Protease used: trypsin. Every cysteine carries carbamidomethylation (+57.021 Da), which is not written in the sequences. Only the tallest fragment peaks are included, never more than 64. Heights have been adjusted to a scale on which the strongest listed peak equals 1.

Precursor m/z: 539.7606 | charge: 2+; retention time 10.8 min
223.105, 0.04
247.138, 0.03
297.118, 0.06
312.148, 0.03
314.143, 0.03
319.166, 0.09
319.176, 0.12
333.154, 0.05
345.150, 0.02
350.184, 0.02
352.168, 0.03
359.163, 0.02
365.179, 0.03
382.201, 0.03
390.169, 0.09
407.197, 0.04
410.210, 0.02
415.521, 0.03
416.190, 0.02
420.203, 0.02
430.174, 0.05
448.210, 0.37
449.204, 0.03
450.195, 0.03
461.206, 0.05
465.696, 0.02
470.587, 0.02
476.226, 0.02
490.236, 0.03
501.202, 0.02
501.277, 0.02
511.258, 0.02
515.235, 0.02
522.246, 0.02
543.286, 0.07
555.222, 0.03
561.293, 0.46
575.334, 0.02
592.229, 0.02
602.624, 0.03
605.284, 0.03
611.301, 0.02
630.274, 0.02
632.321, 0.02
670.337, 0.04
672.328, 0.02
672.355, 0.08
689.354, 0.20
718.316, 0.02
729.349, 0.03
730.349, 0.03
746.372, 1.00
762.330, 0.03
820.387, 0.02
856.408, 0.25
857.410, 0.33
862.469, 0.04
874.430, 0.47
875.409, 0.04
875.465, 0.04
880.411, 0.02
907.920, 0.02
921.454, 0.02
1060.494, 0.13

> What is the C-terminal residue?
Arginine [R].

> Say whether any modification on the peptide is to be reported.
No reportable modification.

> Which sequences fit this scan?
GFQGQIESGR (0.99)

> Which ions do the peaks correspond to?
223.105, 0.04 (unknown)
247.138, 0.03 (unknown)
297.118, 0.06 (unknown)
312.148, 0.03 (unknown)
314.143, 0.03 (int QGQ)
319.166, 0.09 (unknown)
319.176, 0.12 (y3)
333.154, 0.05 (b3)
345.150, 0.02 (unknown)
350.184, 0.02 (unknown)
352.168, 0.03 (unknown)
359.163, 0.02 (unknown)
365.179, 0.03 (y7-NH3^2+)
382.201, 0.03 (unknown)
390.169, 0.09 (b4)
407.197, 0.04 (unknown)
410.210, 0.02 (unknown)
415.521, 0.03 (unknown)
416.190, 0.02 (unknown)
420.203, 0.02 (unknown)
430.174, 0.05 (unknown)
448.210, 0.37 (y4)
449.204, 0.03 (unknown)
450.195, 0.03 (unknown)
461.206, 0.05 (unknown)
465.696, 0.02 (unknown)
470.587, 0.02 (unknown)
476.226, 0.02 (unknown)
490.236, 0.03 (unknown)
501.202, 0.02 (b5-NH3)
501.277, 0.02 (unknown)
511.258, 0.02 (y9^2+)
515.235, 0.02 (unknown)
522.246, 0.02 (unknown)
543.286, 0.07 (y5-H2O)
555.222, 0.03 (unknown)
561.293, 0.46 (y5)
575.334, 0.02 (unknown)
592.229, 0.02 (unknown)
602.624, 0.03 (unknown)
605.284, 0.03 (unknown)
611.301, 0.02 (unknown)
630.274, 0.02 (unknown)
632.321, 0.02 (unknown)
670.337, 0.04 (unknown)
672.328, 0.02 (y6-NH3)
672.355, 0.08 (unknown)
689.354, 0.20 (y6)
718.316, 0.02 (unknown)
729.349, 0.03 (y7-NH3)
730.349, 0.03 (unknown)
746.372, 1.00 (y7)
762.330, 0.03 (unknown)
820.387, 0.02 (unknown)
856.408, 0.25 (y8-H2O)
857.410, 0.33 (y8-NH3)
862.469, 0.04 (unknown)
874.430, 0.47 (y8)
875.409, 0.04 (unknown)
875.465, 0.04 (unknown)
880.411, 0.02 (unknown)
907.920, 0.02 (unknown)
921.454, 0.02 (unknown)
1060.494, 0.13 (unknown)

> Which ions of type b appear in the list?
b3 and b4.

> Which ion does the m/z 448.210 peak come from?
The ion observed at m/z 448.210 is y4. It represents the last 4 residues (ESGR), charge 1+.

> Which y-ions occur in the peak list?
y3, y4, y5, y6, y7, y8 and y9.

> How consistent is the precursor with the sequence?
Calculated m/z: 539.7674; error: -12.7 ppm.